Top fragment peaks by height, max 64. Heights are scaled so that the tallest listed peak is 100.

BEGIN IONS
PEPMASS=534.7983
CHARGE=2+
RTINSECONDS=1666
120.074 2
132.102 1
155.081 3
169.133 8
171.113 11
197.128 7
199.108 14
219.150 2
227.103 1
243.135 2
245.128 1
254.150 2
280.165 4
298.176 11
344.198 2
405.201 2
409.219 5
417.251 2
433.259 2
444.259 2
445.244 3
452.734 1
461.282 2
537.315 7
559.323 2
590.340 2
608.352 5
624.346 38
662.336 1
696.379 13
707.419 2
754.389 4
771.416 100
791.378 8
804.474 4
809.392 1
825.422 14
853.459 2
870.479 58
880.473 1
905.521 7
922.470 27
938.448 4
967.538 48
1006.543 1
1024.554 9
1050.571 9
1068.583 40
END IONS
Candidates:
  TPVFSKARY [0.99]
Modified residues: none | Formula: C50H77N13O13 | Precursor mass error: +5.3 ppm | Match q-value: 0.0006 | Protein match: Large ribosomal subunit protein uL5 (RPL11, P62913) | Taxon: Homo sapiens | Observed mass: 1067.582 Da
Labelled peaks: y_3 409.219, y_4 537.315, y_5 624.346, y_6 771.416, y_7 870.479, y_8 967.538, b_2 199.108, b_3 298.176, b_4 445.244, b_8 2+ 444.259, y_6-NH3 754.389, y_7-NH3 853.459, b_3-H2O 280.165, a_2 171.113, a_4 417.251, precursor 1068.583, int. PV-CO 169.133, int. PV 197.128, int. PVF 344.198
Another precursor seems to contribute: FPEHRAAEI [z=2] - y_1 132.102, b_2 245.128, y_5 559.323, y_6 696.379, y_7 825.422, y_8 922.470, b_8 938.448

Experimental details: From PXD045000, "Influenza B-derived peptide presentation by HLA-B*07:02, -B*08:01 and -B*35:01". Organism: Homo sapiens. Experimental condition: strain: C1R.B*35:01; material: B-lymphoblastoid cells; genotype: transfected with HLA-B*35:01; treatment: uninfected; extract: HLA class I peptides immunopurified with W6/32 antibody; fraction: pool 3. The spectra come from peptides that were not subjected to protease digestion. The spectra were recorded on Q Exactive.